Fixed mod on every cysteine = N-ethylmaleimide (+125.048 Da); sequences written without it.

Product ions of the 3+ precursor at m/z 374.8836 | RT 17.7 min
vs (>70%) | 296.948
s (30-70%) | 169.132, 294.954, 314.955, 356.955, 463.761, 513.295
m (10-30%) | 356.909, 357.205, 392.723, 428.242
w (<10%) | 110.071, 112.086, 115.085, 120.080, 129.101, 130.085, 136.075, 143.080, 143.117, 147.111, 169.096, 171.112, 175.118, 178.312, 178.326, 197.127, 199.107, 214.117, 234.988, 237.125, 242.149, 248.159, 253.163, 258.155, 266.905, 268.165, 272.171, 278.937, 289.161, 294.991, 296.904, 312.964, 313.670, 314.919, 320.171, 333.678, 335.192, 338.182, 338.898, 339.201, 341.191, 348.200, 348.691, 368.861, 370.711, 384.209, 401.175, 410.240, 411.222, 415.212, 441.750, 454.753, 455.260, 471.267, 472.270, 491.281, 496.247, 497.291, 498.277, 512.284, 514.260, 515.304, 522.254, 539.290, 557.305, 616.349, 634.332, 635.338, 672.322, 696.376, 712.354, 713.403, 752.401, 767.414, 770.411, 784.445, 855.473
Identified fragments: y1 175.118, y4 515.304, y4++ 258.155, y5 616.349, y6 713.403, y6++ 357.205, y7 784.445, y7++ 392.723, y8 855.473, y8++ 428.242, y9++ 463.761, y10++ 513.295, b2 197.127, b3 268.165, b4 339.201, b5 410.240, y4-H2O 497.291, y4-NH3 498.277, y6-NH3 696.376, y6-H2O++ 348.200, y6-NH3++ 348.691, y7-NH3 767.414, y7-NH3++ 384.209, y9-H2O++ 454.753, a2 169.132, int AA-CO 115.085, int AA 143.080, int VA-CO 143.117, int AP 169.096, int VA 171.112, int PT 199.107, int AAA 214.117, int VAA 242.149, int PSR 341.191, int PTPSR 539.290, immonium R-NH3 112.086
Proposed peptides:
1. PVAAAPTPSRR 0.99
Monoisotopic mass: 1121.6305 Da; Precursor mass error: -1.4 ppm; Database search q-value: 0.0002; Precursor neutral mass: 1121.629 Da; Residues whose order the peaks leave open: P8-R10

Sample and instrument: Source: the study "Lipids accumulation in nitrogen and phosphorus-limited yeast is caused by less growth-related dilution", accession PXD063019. The study's record names Yarrowia lipolytica and Rhodotorula toruloides. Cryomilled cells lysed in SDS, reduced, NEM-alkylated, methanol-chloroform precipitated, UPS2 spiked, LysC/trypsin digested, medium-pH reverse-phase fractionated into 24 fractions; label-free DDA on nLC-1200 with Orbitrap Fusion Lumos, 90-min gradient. Conditions of this sample: strain: IFO0880; material: cells; method: label-free data-dependent acquisition, Orbitrap Fusion Lumos. Proteolysis was carried out with trypsin. Which fragmentation method? HCD.